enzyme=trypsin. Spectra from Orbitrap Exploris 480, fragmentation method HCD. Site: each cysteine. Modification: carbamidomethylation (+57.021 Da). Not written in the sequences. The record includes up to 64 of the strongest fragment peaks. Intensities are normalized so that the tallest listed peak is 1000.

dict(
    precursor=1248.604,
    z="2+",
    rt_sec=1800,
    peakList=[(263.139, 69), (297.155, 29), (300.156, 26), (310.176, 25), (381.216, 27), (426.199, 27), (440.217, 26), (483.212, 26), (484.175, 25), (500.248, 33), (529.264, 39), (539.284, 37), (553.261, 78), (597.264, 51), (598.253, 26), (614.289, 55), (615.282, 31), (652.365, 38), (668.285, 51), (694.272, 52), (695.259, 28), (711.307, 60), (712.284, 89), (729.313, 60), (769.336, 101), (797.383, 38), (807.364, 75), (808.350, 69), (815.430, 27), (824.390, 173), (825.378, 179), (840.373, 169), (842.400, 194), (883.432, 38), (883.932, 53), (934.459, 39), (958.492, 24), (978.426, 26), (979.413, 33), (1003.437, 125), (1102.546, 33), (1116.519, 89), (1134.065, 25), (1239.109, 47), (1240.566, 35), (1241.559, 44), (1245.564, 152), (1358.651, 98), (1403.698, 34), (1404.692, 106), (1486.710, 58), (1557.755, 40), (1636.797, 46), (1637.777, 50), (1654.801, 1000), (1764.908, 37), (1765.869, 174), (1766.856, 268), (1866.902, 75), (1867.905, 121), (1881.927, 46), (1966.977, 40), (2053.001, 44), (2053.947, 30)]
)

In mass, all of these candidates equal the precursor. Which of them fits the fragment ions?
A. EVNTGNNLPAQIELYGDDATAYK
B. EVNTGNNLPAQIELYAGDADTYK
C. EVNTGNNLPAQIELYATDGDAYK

It's C: EVNTGNNLPAQIELYATDGDAYK.

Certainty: 0.99
Explained peaks: y15 (1654.801) | b8 (842.400) | b8-NH3 (825.378) | b8-H2O (824.390) | y8 (840.373) | y11 (1245.564) | y9 (1003.437) | y7 (769.336) | y12 (1358.651) | y10 (1116.519) | b7-NH3 (712.284) | y5 (553.261) | b7-H2O (711.307) | b7 (729.313) | y13 (1486.710) | b6-H2O (597.264) | y6 (668.285) | y15-NH3 (1637.777) | y17 (1881.927) | y15-H2O (1636.797) | y19 (2053.001) | y14 (1557.755) | PAQIEL internal (652.365) | PAQIE internal (539.284) | b6 (615.282) | PAQ internal (297.155) | y3 (381.216) | b4-H2O (426.199) | b6-NH3 (598.253) | y2 (310.176)